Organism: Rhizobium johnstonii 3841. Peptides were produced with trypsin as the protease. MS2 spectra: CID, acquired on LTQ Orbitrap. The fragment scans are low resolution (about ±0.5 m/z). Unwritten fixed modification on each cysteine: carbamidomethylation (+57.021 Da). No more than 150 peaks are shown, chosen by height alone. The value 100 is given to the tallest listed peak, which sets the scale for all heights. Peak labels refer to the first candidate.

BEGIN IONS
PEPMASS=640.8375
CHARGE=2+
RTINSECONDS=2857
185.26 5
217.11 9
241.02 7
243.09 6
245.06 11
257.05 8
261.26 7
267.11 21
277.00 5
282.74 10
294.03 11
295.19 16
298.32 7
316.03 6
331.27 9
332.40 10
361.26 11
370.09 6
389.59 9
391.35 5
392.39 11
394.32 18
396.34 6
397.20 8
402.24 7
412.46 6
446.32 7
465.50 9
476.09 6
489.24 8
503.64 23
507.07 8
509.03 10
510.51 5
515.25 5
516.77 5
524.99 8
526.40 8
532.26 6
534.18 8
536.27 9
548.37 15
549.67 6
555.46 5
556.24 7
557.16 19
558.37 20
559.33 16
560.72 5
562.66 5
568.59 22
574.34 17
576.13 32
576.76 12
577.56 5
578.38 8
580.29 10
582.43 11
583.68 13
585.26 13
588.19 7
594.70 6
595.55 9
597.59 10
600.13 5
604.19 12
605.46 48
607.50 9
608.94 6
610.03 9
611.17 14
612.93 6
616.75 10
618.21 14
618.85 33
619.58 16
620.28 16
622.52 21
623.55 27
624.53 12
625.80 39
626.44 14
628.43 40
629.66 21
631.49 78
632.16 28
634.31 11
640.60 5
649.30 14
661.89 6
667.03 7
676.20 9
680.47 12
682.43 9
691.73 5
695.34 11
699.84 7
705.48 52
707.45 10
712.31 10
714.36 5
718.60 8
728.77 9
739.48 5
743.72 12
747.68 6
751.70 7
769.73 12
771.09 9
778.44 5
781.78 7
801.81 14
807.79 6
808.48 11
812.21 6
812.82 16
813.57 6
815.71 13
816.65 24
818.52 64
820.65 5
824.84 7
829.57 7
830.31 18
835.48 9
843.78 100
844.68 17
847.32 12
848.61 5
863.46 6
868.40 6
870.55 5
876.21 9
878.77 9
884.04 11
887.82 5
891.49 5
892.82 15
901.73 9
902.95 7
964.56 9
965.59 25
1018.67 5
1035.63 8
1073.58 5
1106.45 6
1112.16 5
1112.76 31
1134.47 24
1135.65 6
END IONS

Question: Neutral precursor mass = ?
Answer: M = (m/z − 1.00728) × 2 = 1279.660 Da.

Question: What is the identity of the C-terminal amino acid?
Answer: Lysine, symbol K.

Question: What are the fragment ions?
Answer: 631.49 -> prec-18^2+ | 818.52 -> y_7 | 705.48 -> y_6 | 605.46 -> y_10^2+ | 1112.76 -> y_9 | 965.59 -> y_8 | 558.37 -> b_5-18 | 574.34 -> y_5 | 707.45 -> b_6 | 835.48 -> b_7 | 964.56 -> b_8 | 1035.63 -> b_9 | 446.32 -> y_4 | 298.32 -> b_3-18

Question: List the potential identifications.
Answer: APFFLMQEAVK - very high

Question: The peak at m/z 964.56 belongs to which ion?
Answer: m/z: 964.56 | Ion: b_8 | Description: the first 8 residues (APFFLMQE), charge 1+

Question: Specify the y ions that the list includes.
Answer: y4, y5, y6, y7, y8, y9 and y10.